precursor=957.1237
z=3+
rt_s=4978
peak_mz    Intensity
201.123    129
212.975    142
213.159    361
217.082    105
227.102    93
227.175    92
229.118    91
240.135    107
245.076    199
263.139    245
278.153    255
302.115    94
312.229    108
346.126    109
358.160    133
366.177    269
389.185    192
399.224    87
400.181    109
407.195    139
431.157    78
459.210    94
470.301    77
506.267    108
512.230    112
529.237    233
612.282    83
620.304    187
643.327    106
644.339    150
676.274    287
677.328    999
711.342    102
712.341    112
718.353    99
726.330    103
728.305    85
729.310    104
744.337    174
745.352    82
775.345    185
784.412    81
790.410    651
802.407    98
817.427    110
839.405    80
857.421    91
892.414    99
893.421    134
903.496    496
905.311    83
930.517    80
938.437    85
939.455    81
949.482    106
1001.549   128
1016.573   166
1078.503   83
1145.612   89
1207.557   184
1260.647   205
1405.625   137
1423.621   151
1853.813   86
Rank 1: IVVTGC[Propionamide]SAFEEDTWDELLIGNVEMK (prob. 99%)
PTMs: propionamide on C6; Theoretical neutral mass: 2868.3561 Da; Explained intensity: 62%; Bonds covered: 19 of 24; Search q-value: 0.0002; Measured neutral mass: 2868.349 Da; Stretches of unproven order: I1-V2, T4-G5, S7-A8, D12-T13, M24-K25
Peak annotations:
677.328,y6
790.410,y7
903.496,y8
213.159,b2
278.153,y2
1260.647,y11
245.076,internal ED
389.185,y3-H2O
620.304,y5
1207.557,b11
1016.573,y9
1423.621,b13
644.339,b6
407.195,y3
1405.625,b13-H2O
358.160,internal DEL
201.123,internal VT
346.126,internal EDT
400.181,internal GNVE
312.229,b3
506.267,y4
949.482,b9
217.082,internal DT
802.407,b8
302.115,internal WD
227.175,internal LL
229.118,internal VE
1145.612,y10
1853.813,b16
1078.503,b10
784.412,b8-H2O
431.157,internal WDE
470.301,b5

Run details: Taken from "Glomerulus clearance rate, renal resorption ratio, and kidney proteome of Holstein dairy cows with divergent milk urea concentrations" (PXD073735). Species of origin: Bos taurus. Conditions of this sample: strain: German Holstein; material: kidney cortex and medulla; medium: total mixed ration, 15% crude protein. The sample was digested using trypsin. The data come from Q Exactive HF.